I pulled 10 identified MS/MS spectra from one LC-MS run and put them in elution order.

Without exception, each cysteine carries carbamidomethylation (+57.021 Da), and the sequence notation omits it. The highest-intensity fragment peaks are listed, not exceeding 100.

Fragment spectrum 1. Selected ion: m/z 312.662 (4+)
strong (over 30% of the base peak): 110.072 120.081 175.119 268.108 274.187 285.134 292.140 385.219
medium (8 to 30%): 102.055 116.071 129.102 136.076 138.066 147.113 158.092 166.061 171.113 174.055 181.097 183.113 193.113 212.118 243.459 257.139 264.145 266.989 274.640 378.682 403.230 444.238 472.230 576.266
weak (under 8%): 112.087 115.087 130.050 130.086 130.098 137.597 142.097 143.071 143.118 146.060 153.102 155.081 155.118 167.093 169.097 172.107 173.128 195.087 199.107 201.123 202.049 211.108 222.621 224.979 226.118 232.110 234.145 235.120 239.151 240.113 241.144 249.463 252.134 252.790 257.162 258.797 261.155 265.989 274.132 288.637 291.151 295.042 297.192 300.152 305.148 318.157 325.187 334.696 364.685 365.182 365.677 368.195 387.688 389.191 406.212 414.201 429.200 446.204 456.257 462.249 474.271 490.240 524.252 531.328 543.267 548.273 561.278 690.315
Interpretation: FHPGHPTAEVR
ID confidence: 99%
Other candidates: none close
Bond coverage: 6 of 10
Order not shown by the fragments: F1-H2, P3-H5, P6-T7
Assignments: 102.06 E immonium, 110.07 H immonium, 112.09 R-NH3 immonium, 120.08 F immonium, 137.60 y2 2+, 143.07 b2 2+, 155.08 internal-PG, 158.09 y1-NH3, 167.09 internal-GH-CO, 171.11 internal-PT-CO, 175.12 y1, 181.10 internal-PT-H2O, 193.11 y3-H2O 2+, 195.09 internal-GH, 199.11 internal-PT, 235.12 internal-HP, 257.14 a2, 257.16 y2-NH3, 258.80 b7 3+, 274.19 y2, 285.13 b2, 288.64 b5 2+, 292.14 internal-HPG, 378.68 b7-H2O 2+, 385.22 y3-H2O, 387.69 b7 2+, 389.19 internal-PGHP, 403.23 y3, 414.20 b8-H2O 2+, 429.20 internal-HPGH, 456.26 y4-H2O, 474.27 y4, 490.24 internal-PGHPT, 548.27 a5, 561.28 internal-PGHPTA, 576.27 b5

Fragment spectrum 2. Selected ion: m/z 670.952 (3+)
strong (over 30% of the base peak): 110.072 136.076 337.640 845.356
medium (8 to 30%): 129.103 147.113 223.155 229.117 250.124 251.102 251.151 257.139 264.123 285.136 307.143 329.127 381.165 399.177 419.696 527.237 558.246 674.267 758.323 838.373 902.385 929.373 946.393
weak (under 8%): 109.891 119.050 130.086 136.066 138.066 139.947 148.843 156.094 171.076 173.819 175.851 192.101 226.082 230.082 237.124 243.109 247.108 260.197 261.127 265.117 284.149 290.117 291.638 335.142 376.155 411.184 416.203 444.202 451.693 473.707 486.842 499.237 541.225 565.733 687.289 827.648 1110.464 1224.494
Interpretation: HFNQM(+15.99)LDYTSAENHCK
ID confidence: 99%
Other candidates: none close
Bond coverage: 14 of 15
Order not shown by the fragments: H1-F2
Assignments: 110.07 H immonium, 129.10 y1-H2O, 130.09 y1-NH3, 136.08 Y immonium, 147.11 y1, 229.12 internal-LD, 237.12 internal-YT-CO, 243.11 internal-NQ, 247.11 internal-YT-H2O, 257.14 a2, 261.13 internal-M(+15.99)L, 264.12 b4 2+, 265.12 internal-YT, 285.14 b2, 290.12 y2-NH3, 307.14 y2, 329.13 b5-NH3 2+, 335.14 y5-H2O 2+, 337.64 b5 2+, 376.16 internal-M(+15.99)LD, 381.17 b3-H2O, 399.18 b3, 444.20 y3, 451.69 b7 2+, 473.71 y8 2+, 499.24 a4, 527.24 b4, 541.23 y4-NH3, 558.25 y4, 674.27 b5, 687.29 y5, 758.32 y6, 845.36 y7, 902.39 b7, 929.37 y8-NH3, 946.39 y8, 1224.49 y10

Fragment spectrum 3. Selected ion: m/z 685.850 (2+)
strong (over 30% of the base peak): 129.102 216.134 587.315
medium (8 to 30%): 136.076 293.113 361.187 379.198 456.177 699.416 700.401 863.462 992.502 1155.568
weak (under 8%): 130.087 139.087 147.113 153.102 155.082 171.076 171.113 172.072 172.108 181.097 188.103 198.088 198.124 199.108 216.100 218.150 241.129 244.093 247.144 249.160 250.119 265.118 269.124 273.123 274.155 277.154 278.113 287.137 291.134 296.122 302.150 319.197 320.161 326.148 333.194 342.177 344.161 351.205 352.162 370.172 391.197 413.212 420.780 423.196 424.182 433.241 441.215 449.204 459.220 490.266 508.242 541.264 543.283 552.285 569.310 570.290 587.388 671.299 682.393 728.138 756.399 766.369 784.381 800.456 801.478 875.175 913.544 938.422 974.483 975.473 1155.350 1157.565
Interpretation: SKYEYLPGNTAK
ID confidence: 99%
Other candidates: none close
Bond coverage: 10 of 11
Order not shown by the fragments: S1-K2
Assignments: 129.10 y1-H2O, 130.09 y1-NH3, 136.08 Y immonium, 147.11 y1, 155.08 internal-PG, 172.07 internal-GN, 198.12 b2-H2O, 199.11 b2-NH3, 216.13 b2, 218.15 y2, 249.16 internal-YL-CO, 265.12 internal-YE-CO, 269.12 internal-PGN, 277.15 internal-YL, 287.14 internal-NTA, 293.11 internal-YE, 319.20 y3, 351.21 a3, 361.19 b3-H2O, 370.17 internal-PGNT, 379.20 b3, 433.24 y4, 456.18 internal-YEY, 490.27 y5, 508.24 b4, 569.31 y6-H2O, 570.29 y6-NH3, 587.32 y6, 671.30 b5, 682.39 y7-H2O, 700.40 y7, 766.37 b6-H2O, 784.38 b6, 863.46 y8, 974.48 y9-H2O, 975.47 y9-NH3, 992.50 y9, 1155.57 y10

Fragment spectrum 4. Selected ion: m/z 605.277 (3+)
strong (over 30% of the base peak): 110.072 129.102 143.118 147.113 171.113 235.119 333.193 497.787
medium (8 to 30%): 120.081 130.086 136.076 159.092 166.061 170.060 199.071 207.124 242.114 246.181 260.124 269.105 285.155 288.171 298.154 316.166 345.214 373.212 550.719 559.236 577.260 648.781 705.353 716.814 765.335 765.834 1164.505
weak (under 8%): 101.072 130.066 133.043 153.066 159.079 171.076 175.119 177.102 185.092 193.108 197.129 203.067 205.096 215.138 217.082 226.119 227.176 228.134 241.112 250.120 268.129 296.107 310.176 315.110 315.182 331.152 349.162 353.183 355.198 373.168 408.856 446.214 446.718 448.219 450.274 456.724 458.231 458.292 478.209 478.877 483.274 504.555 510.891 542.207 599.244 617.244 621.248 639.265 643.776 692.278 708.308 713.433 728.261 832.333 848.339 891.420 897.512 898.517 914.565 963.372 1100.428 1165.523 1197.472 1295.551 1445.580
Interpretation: GLNPHMGTDADKEDWK
ID confidence: 99%
Other candidates: none close
Bond coverage: 11 of 15
Order not shown by the fragments: G1-L2, G7-D9, A10-D11
Assignments: 110.07 H immonium, 129.10 y1-H2O, 130.09 y1-NH3, 143.12 a2, 147.11 y1, 159.09 W immonium, 171.11 b2, 268.13 b3-NH3, 285.16 b3, 315.18 y2-H2O, 316.17 y2-NH3, 333.19 y2, 349.16 internal-NPH, 353.18 y5 2+, 446.21 y7 2+, 446.72 y7 2+ isotope, 448.22 y3, 577.26 y4, 705.35 y5, 708.31 y12-NH3 2+, 716.81 y12 2+, 765.34 y13 2+, 765.83 y13 2+ isotope, 891.42 y7, 1164.51 y10, 1295.55 y11

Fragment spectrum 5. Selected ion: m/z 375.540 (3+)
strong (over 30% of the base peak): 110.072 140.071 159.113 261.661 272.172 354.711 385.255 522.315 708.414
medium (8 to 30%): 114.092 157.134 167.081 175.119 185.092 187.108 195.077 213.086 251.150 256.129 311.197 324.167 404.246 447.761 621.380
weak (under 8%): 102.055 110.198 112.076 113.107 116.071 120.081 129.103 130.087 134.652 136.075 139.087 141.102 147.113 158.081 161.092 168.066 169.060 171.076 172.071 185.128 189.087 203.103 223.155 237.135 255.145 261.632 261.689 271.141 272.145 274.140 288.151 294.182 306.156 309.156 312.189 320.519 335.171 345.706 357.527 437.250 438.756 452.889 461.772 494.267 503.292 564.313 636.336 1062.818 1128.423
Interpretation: ETSVSVHLPR
ID confidence: 99%
Other candidates: none close
Bond coverage: 8 of 9
Order not shown by the fragments: E1-T2
Assignments: 102.06 a1, 110.07 H immonium, 159.11 internal-SV-CO, 161.09 internal-TS-CO, 171.08 internal-TS-H2O, 175.12 y1, 187.11 internal-SV, 189.09 internal-TS, 203.10 a2, 213.09 b2-H2O, 223.16 internal-HL-CO, 237.14 internal-VH, 251.15 internal-HL, 255.15 y2-NH3, 256.13 internal-SVS-H2O, 261.66 y4 2+, 272.17 y2, 274.14 internal-SVS, 306.16 internal-SVH-H2O, 311.20 y5 2+, 324.17 internal-SVH, 345.71 y6-H2O 2+, 354.71 y6 2+, 385.26 y3, 404.25 y7 2+, 437.25 internal-SVHL, 438.76 y8-H2O 2+, 447.76 y8 2+, 522.32 y4, 621.38 y5, 708.41 y6

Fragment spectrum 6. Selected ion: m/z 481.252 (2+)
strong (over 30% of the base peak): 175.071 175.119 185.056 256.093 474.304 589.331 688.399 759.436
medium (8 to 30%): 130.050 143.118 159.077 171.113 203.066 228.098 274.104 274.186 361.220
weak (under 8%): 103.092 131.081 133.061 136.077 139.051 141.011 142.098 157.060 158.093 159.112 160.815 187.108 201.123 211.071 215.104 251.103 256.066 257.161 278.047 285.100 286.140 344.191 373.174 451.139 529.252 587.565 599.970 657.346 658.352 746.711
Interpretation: DSAVDLSVR
ID confidence: 99%
Other candidates: none close
Bond coverage: 7 of 8
Order not shown by the fragments: D1-S2
Assignments: 131.08 internal-SA-CO, 143.12 internal-AV-CO, 158.09 y1-NH3, 159.08 internal-SA, 159.11 internal-SV-CO, 171.11 internal-AV, 175.07 a2, 175.12 y1, 185.06 b2-H2O, 187.11 internal-SV, 201.12 internal-LS, 203.07 b2, 215.10 internal-VD, 256.09 b3-H2O, 257.16 y2-NH3, 274.10 b3, 274.19 y2, 286.14 internal-AVD, 344.19 y3-NH3, 361.22 y3, 373.17 b4, 474.30 y4, 589.33 y5, 688.40 y6, 759.44 y7

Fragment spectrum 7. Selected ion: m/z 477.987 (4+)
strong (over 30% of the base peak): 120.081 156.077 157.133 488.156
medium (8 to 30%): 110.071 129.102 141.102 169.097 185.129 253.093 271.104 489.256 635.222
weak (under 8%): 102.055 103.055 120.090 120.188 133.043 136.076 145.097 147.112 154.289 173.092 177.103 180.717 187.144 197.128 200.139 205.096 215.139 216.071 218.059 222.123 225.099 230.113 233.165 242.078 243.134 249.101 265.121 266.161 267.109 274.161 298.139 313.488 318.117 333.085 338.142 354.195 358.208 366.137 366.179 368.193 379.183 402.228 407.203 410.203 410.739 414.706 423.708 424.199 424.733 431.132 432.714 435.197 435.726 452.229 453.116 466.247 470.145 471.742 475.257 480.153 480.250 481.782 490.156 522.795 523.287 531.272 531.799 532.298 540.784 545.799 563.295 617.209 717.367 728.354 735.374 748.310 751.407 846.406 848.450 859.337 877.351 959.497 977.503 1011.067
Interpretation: AIPAEHKTALELFGCDH
ID confidence: 99%
Other candidates: none close
Bond coverage: 9 of 16
Order not shown by the fragments: A1-I2, P3-T8, A9-L10
Assignments: 102.06 E immonium, 110.07 H immonium, 120.08 F immonium, 133.04 C(cam) immonium, 141.10 internal-PA-CO, 145.10 internal-TA-CO, 156.08 y1, 157.13 a2, 169.10 internal-PA, 173.09 internal-TA, 177.10 internal-FG-CO, 185.13 b2, 205.10 internal-FG, 215.14 internal-LE-CO, 216.07 y3 2+, 218.06 internal-GC, 243.13 internal-LE, 253.09 y2-H2O, 266.16 internal-HK, 267.11 internal-EH, 271.10 y2, 298.14 internal-PAE, 318.12 y5 2+, 333.09 internal-GCD, 424.73 b8 2+, 431.13 y3, 435.20 internal-PAEH, 470.15 y4-H2O, 480.15 internal-FGCD, 488.16 y4, 563.30 internal-PAEHK, 617.21 y5-H2O, 635.22 y5, 748.31 y6, 859.34 y7-H2O, 877.35 y7

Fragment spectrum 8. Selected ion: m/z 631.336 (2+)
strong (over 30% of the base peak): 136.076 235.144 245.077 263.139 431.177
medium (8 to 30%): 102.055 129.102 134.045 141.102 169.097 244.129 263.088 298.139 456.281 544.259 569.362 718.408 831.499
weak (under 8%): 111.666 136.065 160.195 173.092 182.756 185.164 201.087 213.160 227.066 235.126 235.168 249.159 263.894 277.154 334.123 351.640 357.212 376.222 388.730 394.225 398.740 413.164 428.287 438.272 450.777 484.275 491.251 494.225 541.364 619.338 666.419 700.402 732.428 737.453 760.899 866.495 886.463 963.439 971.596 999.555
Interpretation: VYLDKVLPAED
ID confidence: 99%
Other candidates: none close
Bond coverage: 9 of 10
Order not shown by the fragments: V1-Y2
Assignments: 102.06 E immonium, 134.05 y1, 136.08 Y immonium, 141.10 internal-PA-CO, 169.10 internal-PA, 173.09 internal-AE-CO, 185.16 internal-VL-CO, 201.09 internal-AE, 213.16 internal-VL, 235.14 a2, 244.13 internal-DK, 245.08 y2-H2O, 249.16 internal-YL-CO, 263.09 y2, 263.14 b2, 277.15 internal-YL, 298.14 internal-PAE, 334.12 y3, 357.21 internal-LDK, 376.22 b3, 413.16 y4-H2O, 431.18 y4, 456.28 internal-LDKV, 491.25 b4, 544.26 y5, 619.34 b5, 700.40 b6-H2O, 718.41 b6, 831.50 b7, 886.46 y8, 999.56 y9

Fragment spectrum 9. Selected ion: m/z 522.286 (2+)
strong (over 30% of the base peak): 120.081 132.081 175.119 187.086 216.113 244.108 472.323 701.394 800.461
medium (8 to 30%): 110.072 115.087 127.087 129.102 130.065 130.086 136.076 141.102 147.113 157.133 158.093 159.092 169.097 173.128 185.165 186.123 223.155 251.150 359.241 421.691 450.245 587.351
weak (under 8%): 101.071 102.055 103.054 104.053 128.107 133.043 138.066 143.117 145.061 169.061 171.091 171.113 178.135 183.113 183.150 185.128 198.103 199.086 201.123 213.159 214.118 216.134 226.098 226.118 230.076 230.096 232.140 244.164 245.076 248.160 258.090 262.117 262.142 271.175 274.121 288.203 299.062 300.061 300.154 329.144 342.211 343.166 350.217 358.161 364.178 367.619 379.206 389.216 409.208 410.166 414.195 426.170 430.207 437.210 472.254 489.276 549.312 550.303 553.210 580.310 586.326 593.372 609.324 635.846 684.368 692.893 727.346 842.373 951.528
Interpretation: GWVNDIALR
ID confidence: 99%
Other candidates: none close
Bond coverage: 7 of 8
Order not shown by the fragments: G1-W2
Assignments: 157.13 internal-IA-CO, 158.09 y1-NH3, 159.09 W immonium, 175.12 y1, 185.13 internal-IA, 186.12 internal-VN-CO, 214.12 internal-VN, 216.11 a2, 226.10 b2-H2O, 230.08 internal-ND, 244.11 b2, 271.18 y2-NH3, 288.20 y2, 300.15 internal-DIA, 329.14 internal-VND, 342.21 y3-NH3, 359.24 y3, 414.20 internal-NDIA, 472.32 y4, 587.35 y5, 684.37 y6-NH3, 701.39 y6, 800.46 y7

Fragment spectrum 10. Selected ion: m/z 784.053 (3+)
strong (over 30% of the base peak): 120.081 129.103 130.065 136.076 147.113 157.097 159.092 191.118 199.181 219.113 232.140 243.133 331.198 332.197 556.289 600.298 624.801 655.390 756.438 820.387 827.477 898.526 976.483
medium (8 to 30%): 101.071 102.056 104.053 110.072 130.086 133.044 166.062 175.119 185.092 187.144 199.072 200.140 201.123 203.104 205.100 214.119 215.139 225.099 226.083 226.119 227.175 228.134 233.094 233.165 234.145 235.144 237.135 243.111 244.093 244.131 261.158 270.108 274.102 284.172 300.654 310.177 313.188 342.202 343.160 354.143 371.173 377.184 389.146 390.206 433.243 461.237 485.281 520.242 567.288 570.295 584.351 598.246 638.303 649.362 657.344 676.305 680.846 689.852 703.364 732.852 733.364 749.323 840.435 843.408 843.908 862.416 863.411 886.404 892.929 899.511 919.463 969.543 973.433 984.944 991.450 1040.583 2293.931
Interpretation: CPLGYTGLEINGVGVSYAQSHK
ID confidence: 99%
Other candidates: none close
Bond coverage: 11 of 21
Order not shown by the fragments: C1-L3, G4-G7, I10-V13, A18-S20
Assignments: 101.07 Q immonium, 102.06 E immonium, 110.07 H immonium, 129.10 y1-H2O, 130.09 y1-NH3, 133.04 a1, 136.08 Y immonium, 147.11 y1, 284.17 y2, 371.17 b3, 570.30 y5, 733.36 y6, 749.32 b7, 820.39 y7, 862.42 b8, 919.46 y8, 973.43 b9-H2O, 976.48 y9, 991.45 b9

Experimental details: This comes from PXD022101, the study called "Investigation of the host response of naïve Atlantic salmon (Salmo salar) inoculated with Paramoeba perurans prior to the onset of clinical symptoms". The specimen is from Salmo salar. The sample: material: blood serum. Digestion protease: trypsin. The instrument in this experiment was Q Exactive; ions were fragmented by HCD.